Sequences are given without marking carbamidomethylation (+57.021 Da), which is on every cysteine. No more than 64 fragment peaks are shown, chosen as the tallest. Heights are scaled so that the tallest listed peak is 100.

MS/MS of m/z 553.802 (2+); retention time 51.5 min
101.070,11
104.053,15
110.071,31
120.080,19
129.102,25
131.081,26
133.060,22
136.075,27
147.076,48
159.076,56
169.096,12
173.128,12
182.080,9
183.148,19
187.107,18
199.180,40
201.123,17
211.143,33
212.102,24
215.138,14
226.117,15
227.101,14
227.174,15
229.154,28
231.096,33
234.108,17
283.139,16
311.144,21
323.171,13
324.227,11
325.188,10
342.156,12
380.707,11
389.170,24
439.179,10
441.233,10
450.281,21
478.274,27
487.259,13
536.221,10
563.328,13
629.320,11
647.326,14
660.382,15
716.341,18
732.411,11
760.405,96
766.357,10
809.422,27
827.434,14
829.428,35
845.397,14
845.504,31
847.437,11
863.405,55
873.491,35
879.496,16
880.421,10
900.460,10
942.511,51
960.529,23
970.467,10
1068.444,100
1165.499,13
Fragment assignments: 147.076 y(2); 234.108 y(3); 629.320 y(7); 880.421 y(9); 227.174 b(2); 478.274 b(4); 760.405 b(7); 380.707 b(7)++; 873.491 b(8); 960.529 b(9); 942.511 b(9)-H2O; 199.180 a(2); 450.281 a(4); 732.411 a(7); 283.139 int(PGQ); 101.070 imm(Q); 110.071 imm(H)
Assignment: ILNHPGQISAG, 99%
Mods: none
Monoisotopic mass: 1105.5880 Da
Explained intensity: 33%
Backbone bonds with an ion: 5 of 10
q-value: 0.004
Neutral mass: 1105.589 Da

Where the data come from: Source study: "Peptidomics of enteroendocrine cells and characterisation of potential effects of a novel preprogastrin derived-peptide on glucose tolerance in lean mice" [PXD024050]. Sample origin: Mus musculus. FACS-sorted cells or tissue homogenised in 6 M guanidine HCl, 80% acetonitrile precipitation, HLB µElution SPE, reduction and alkylation; nano-flow LC-MS/MS on Q Exactive Plus, data-dependent acquisition, PEAKS identification. Digestion enzyme: none used.